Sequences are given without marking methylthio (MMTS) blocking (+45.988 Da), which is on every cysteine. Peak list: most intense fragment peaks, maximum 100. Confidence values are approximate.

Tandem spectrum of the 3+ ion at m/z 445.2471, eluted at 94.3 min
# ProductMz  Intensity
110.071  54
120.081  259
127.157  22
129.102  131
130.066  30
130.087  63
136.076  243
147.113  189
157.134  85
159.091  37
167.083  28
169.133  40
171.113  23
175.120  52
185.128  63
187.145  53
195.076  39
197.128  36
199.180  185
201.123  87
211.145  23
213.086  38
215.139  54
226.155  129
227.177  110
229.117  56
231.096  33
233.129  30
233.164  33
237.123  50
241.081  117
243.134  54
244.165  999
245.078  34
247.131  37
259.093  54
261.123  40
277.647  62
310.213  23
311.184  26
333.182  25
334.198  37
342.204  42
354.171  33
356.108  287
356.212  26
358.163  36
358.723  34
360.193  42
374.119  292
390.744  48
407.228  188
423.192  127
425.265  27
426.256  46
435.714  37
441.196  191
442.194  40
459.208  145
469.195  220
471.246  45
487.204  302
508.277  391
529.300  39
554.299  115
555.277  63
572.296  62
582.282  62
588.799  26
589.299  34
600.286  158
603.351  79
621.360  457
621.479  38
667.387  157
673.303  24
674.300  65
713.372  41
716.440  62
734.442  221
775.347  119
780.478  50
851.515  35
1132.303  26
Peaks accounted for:
129.102 → y1-H2O
130.087 → y1-NH3
136.076 → Imm-Y
147.113 → y1
187.145 → internal-LT-CO
197.128 → internal-LT-H2O
199.180 → internal-LI-CO
201.123 → internal-DL-CO
215.139 → internal-LT
226.155 → y2-H2O
227.177 → internal-LI
229.117 → internal-DL
231.096 → a2
233.129 → internal-YP-CO
241.081 → b2-H2O
244.165 → y2
245.078 → internal-ED
259.093 → b2
261.123 → internal-YP
311.184 → y5²⁺
342.204 → internal-DLI
356.108 → b3-H2O
358.163 → internal-EDL
358.723 → y6-H2O²⁺
374.119 → b3
407.228 → y3
459.208 → a4
469.195 → b4-H2O
471.246 → internal-EDLI
487.204 → b4
508.277 → y4
572.296 → a5
582.282 → b5-H2O
600.286 → b5
603.351 → y5-H2O
621.360 → y5
713.372 → b6
716.440 → y6-H2O
734.442 → y6
Proposed peptides:
1) EEDLILLTYPK (confidence 70%)
2) EEDLIILTYPK (confidence 25%)
Observed mass: 1332.719 Da

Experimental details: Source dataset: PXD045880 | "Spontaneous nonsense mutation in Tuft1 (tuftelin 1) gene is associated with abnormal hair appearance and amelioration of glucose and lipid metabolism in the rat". Taxonomy: Rattus norvegicus. Recorded for this sample: strain: BXH6 recombinant inbred; material: liver; genotype: Tuft1 nonsense mutant. Cleaved with trypsin. Instrument: Orbitrap Exploris 480; fragmentation: HCD.